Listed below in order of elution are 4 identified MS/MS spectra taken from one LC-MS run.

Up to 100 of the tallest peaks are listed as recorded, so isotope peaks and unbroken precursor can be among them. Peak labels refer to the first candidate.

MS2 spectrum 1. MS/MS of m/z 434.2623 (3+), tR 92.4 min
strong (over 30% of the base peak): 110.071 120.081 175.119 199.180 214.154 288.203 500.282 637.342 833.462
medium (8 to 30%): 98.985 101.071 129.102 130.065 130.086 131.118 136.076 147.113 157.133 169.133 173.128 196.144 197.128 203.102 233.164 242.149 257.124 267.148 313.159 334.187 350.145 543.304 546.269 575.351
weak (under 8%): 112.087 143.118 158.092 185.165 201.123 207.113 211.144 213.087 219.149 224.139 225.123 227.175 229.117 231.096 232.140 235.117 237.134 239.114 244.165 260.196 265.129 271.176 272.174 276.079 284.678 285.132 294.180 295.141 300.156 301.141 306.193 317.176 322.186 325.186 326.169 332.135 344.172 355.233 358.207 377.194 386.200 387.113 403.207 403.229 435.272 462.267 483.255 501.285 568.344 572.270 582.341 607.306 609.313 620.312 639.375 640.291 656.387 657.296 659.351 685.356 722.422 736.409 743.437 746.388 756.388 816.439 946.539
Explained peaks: 175.119 (y1 +R) | 288.203 (y2 +I) | 403.229 (y3 +D) | 500.282 (y4 +P) | 637.342 (y5 +H) | 736.409 (y6 +V) | 833.462 (y7 +P) | 946.539 (y8 +I) | 227.175 (b2 +LL) | 355.233 (b3 +Q) | 158.092 (y1-17) | 271.176 (y2-17) | 386.200 (y3-17) | 483.255 (y4-17) | 620.312 (y5-17) | 816.439 (y7-17) | 199.180 (a2) | 169.133 (internal PV-28) | 197.128 (internal PV) | 201.123 (internal DI-28) | 211.144 (internal IP) | 213.087 (internal PD) | 214.154 (internal LQ-28) | 229.117 (internal DI) | 235.117 (internal HP) | 237.134 (internal VH) | 242.149 (internal LQ) | 326.169 (internal PDI) | 334.187 (internal PVH) | 350.145 (internal HPD) | 546.269 (internal PVHPD) | 659.351 (internal PVHPDI) | 101.071 (immonium Q) | 110.071 (immonium H) | 112.087 (immonium R-17) | 501.285 (y4 isotope)
Suggested sequence: LLQIPVHPDIR
Confidence: high
Calculated mass: 1299.7663 Da
Mass error: -0.9 ppm
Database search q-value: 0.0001

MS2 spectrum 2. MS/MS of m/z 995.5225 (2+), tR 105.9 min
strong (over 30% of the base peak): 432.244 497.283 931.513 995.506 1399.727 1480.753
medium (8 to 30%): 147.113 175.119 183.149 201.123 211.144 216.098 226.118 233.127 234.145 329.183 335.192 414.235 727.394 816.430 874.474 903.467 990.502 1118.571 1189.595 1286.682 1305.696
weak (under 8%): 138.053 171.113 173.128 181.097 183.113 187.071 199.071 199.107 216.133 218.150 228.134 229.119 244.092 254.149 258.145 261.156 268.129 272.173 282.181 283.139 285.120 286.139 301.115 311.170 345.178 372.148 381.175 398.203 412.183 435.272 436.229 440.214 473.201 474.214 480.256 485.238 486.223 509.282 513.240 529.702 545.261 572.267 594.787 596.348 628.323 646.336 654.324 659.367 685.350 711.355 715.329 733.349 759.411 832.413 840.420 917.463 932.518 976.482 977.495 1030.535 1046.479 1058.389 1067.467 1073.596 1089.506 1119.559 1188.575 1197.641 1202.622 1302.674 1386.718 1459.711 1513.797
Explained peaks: 147.113 (y1 +K) | 234.145 (y2 +S) | 335.192 (y3 +T) | 432.244 (y4 +P) | 659.367 (y7 +GAV) | 917.463 (y9 +EE) | 1030.535 (y10 +I) | 1305.696 (y12 +FK) | 201.123 (b2 +VT) | 329.183 (b4 +AG) | 572.267 (b6 +QD) | 685.350 (b7 +I) | 832.413 (b8 +F) | 1073.596 (b10 +KI) | 1202.622 (b11 +E) | 216.133 (y2-18) | 414.235 (y4-18) | 183.113 (b2-18) | 254.149 (b3-18) | 311.170 (b4-18) | 440.214 (b5-17) | 173.128 (a2) | 228.134 (internal GAV) | 268.129 (internal PTS-18) | 286.139 (internal PTS) | 301.115 (internal GQD) | 372.148 (internal AGQD)
Suggested sequence: VTAGQDIFKIEEGAVPTSK
Confidence: fairly high
Calculated mass: 1989.0419 Da
Mass error: -5.7 ppm
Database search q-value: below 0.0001
Protein: Dihydrolipoyllysine-residue succinyltransferase component of 2-oxoglutarate dehydrogenase complex, mitochondrial (A0A3Q0KJW2)
Position in protein: 122-140
Species: Schistosoma mansoni

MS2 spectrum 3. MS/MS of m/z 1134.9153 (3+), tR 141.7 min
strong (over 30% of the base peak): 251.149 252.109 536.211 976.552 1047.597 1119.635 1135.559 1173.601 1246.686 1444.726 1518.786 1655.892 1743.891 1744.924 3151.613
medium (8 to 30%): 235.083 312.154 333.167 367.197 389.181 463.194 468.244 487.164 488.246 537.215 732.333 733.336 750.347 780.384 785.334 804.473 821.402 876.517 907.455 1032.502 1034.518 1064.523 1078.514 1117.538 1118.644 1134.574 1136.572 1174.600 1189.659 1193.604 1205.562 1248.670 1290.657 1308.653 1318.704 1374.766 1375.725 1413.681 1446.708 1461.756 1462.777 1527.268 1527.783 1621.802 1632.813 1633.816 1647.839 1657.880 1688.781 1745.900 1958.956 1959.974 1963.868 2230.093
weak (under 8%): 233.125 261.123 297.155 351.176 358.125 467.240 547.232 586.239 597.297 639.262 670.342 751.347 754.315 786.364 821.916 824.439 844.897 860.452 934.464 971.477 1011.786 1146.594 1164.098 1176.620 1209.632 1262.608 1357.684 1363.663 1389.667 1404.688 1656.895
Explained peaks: 804.473 (y7) | 976.552 (y9 +TA) | 1047.597 (y10 +A) | 1118.644 (y11 +A) | 1189.659 (y12 +A) | 1246.686 (y13 +G) | 1374.766 (y15 +GA) | 1461.756 (y16 +S) | 1518.786 (y17 +G) | 1743.891 (y20 +PGA) | 2230.093 (y25) | 3151.613 (y33) | 252.109 (b2 +HN) | 351.176 (b3 +V) | 1173.601 (b10) | 1444.726 (b13 +GVD) | 907.455 (b17(2+)) | 971.477 (b19(2+) +AG) | 1290.657 (y28-18(2+)) | 1404.688 (y30-17(2+)) | 235.083 (b2-17) | 333.167 (b3-18) | 821.402 (b15-18(2+)) | 821.916 (b15-17(2+)) | 934.464 (b18-17(2+)) | 1034.518 (b21-18(2+)) | 1205.562 (b26-17(2+)) | 1174.600 (b10 isotope)
Suggested sequence: HNVNLLNRPDGVDNTPGAGSGAGAAATAAAQLFVR
Confidence: fairly high
Calculated mass: 3401.7189 Da
Mass error: +1.5 ppm
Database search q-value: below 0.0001
Protein: ANK_REP_REGION domain-containing protein (A0A3Q0KJ74)
Position in protein: 202-236
Species: Schistosoma mansoni

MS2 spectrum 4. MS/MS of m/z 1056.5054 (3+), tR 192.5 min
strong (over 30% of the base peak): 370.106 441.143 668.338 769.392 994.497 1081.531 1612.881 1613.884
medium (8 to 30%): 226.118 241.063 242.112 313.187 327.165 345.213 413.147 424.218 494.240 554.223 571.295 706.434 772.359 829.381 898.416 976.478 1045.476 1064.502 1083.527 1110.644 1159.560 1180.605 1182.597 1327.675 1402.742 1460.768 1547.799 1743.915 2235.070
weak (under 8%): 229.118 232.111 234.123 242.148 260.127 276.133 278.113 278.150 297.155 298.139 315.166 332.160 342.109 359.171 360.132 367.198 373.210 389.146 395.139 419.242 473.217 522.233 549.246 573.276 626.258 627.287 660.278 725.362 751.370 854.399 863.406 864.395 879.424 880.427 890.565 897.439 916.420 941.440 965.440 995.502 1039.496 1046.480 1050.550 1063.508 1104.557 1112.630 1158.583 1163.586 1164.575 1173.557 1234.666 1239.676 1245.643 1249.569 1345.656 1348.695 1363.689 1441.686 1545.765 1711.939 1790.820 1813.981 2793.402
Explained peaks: 367.198 (y3 +GYK) | 424.218 (y4 +G) | 571.295 (y5 +F) | 668.338 (y6 +P) | 769.392 (y7 +T) | 897.439 (y8 +Q) | 994.497 (y9 +P) | 1081.531 (y10 +S) | 1180.605 (y11 +V) | 1327.675 (y12 +F) | 1441.686 (y13 +N) | 313.187 (b3 +IAQ) | 473.217 (b4 +C[Carbamidomethyl]) | 772.359 (b7 +VEA) | 829.381 (b8 +G) | 916.420 (b9 +S) | 1063.508 (b10 +F) | 1249.569 (b11 +W) | 751.370 (y7-18) | 879.424 (y8-18) | 976.478 (y9-18) | 1064.502 (y10-17) | 1163.586 (y11-17) | 2235.070 (y19-17) | 898.416 (b9-18) | 1045.476 (b10-18) | 226.118 (internal PQ) | 229.118 (internal VE) | 278.113 (internal YN) | 297.155 (internal INS-18) | 315.166 (internal INS) | 327.165 (internal PQT) | 359.171 (internal PFGG) | 360.132 (internal AQC[Carbamidomethyl]) | 389.146 (internal C[Carbamidomethyl]VE) | 522.233 (internal PFGGY) | 880.427 (y8-18 isotope) | 995.502 (y9 isotope) | 1046.480 (b10-18 isotope)
Suggested sequence: IAQC[Carbamidomethyl]VEAGSFWINSYNFVSPQTPFGGYK
Confidence: high
Calculated mass: 3166.4859 Da
Mass error: +2.7 ppm
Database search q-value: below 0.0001
Probable second peptide in the scan: TTGIVLDSGDGVTHTVPIYEGYALPHAILR/3 at m/z 1055.90, with 373.210 (b4) | 706.434 (y6) | 1110.644 (y10) | 1239.676 (y11) | 1402.742 (y12) | 1612.881 (y14) | 1711.939 (y15)

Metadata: Material from Schistosoma mansoni was analysed. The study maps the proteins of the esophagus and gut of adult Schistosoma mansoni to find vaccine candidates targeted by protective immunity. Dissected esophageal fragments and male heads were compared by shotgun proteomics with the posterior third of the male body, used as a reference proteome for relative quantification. The sample: material: male head; time: adult, 45 days after mouse infection; sex: male. Protease used: trypsin.